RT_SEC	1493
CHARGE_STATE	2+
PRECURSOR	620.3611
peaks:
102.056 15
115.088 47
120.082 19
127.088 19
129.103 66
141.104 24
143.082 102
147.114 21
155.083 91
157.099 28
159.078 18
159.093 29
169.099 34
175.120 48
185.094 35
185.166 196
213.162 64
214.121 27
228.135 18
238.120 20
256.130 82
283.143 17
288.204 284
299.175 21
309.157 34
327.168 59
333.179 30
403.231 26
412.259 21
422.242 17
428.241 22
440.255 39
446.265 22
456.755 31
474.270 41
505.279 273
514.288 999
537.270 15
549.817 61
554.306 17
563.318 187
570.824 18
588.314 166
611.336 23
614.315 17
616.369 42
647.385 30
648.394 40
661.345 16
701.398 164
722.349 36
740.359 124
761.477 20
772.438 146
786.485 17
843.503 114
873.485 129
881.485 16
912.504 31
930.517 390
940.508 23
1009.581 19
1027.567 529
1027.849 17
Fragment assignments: 175.120 y(1) +R, 288.204 y(2) +L, 403.231 y(3) +D, 474.270 y(4) +A, 588.314 y(5) +N, 701.398 y(6) +L, 772.438 y(7) +A, 873.485 y(8) +T, 930.517 y(9) +G, 1027.567 y(10) +P, 514.288 y(10)^2, 570.824 y(11)^2 +L, 213.162 b(2) +VL, 428.241 y(8)-H2O^2, 912.504 y(9)-H2O, 456.755 y(9)-H2O^2, 505.279 y(10)-H2O^2, 185.166 a(2), 127.088 internal-PG-CO, 155.083 internal-PG, 159.078 internal-GT, 228.135 internal-LN, 238.120 internal-PGT-H2O, 256.130 internal-PGT, 299.175 internal-ALN, 327.168 internal-PGTA, 440.255 internal-PGTAL
What it could be:
  VLPGTALNADLR | 99%
Mods: none; Formula: C54H94N16O17; Theoretical neutral mass: 1238.6983 Da; Mass error: +7.5 ppm; Explained intensity: 73%; Cleavages seen: 11 of 11; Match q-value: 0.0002; Source protein: Dynamin family protein (C3Y92_19490, A0A4P6HRD0); Protein positions: 107-118; Neutral mass: 1238.708 Da

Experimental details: Sample details: material: cells; genotype: wild type; treatment: electron donor: ethanol; dose: 20 mM; medium: sulfate basal medium with cobalt and vitamin B12; time: mid-exponential phase. Digest: trypsin. These are HCD spectra acquired on Orbitrap Exploris 480.